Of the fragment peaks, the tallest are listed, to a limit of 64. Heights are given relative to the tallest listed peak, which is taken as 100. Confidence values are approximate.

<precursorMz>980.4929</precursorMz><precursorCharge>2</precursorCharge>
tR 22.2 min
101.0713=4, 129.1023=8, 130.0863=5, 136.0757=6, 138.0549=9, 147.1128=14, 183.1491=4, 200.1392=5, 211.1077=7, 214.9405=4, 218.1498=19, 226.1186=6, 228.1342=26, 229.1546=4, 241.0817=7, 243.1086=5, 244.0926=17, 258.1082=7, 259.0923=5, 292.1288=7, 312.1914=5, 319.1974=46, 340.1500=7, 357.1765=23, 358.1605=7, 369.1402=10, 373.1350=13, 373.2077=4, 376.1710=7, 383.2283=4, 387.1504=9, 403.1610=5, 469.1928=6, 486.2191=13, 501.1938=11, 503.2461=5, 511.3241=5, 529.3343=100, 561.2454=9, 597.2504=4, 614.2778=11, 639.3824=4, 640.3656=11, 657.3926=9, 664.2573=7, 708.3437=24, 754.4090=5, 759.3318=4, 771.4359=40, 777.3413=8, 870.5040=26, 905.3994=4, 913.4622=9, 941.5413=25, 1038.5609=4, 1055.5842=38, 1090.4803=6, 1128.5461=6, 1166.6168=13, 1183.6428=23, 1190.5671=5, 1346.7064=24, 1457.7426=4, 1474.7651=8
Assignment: INEEQYQNAVNQPITAK
Confidence: 99%
Mods: none; Monoisotopic mass: 1958.9698 Da; Precursor error: +0.8 ppm; Bonds covered: 14 of 16; Observed mass: 1958.971 Da
Matched peaks: 101.0713 -> imm. Q, 129.1023 -> y1-H2O, 130.0863 -> y1-NH3, 136.0757 -> imm. Y, 147.1128 -> y1, 200.1392 -> a2, 211.1077 -> b2-NH3, 218.1498 -> y2, 226.1186 -> int QP, 228.1342 -> b2, 241.0817 -> int EE-H2O, 243.1086 -> int QN, 244.0926 -> int NE, 258.1082 -> int EQ, 259.0923 -> int EE, 292.1288 -> int QY, 312.1914 -> int PIT, 319.1974 -> y3, 340.1500 -> b3-NH3, 357.1765 -> b3, 369.1402 -> int EEQ-H2O, 373.1350 -> int NEE, 383.2283 -> int PITA, 387.1504 -> int EEQ, 469.1928 -> b4-NH3, 486.2191 -> b4, 501.1938 -> int NEEQ, 511.3241 -> y5-H2O, 529.3343 -> y5, 597.2504 -> b5-NH3, 614.2778 -> b5, 639.3824 -> y6-H2O, 640.3656 -> y6-NH3, 657.3926 -> y6, 754.4090 -> y7-NH3, 759.3318 -> b6-H2O, 771.4359 -> y7, 777.3413 -> b6, 870.5040 -> y8, 905.3994 -> b7, 941.5413 -> y9, 1038.5609 -> y10-NH3, 1055.5842 -> y10, 1090.4803 -> b9, 1166.6168 -> y11-NH3, 1183.6428 -> y11, 1346.7064 -> y12, 1457.7426 -> y13-NH3, 1474.7651 -> y13

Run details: The biological material was derived from Legionella pneumophila. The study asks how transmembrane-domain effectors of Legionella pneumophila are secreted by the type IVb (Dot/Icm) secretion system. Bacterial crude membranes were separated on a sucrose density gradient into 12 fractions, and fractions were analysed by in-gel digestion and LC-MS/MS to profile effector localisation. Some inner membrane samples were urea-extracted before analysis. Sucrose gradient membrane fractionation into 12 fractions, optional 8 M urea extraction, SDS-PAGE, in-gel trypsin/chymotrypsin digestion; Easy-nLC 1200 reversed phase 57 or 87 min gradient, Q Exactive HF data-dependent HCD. Proteolysis was carried out with trypsin. The experiment used HCD for fragmentation.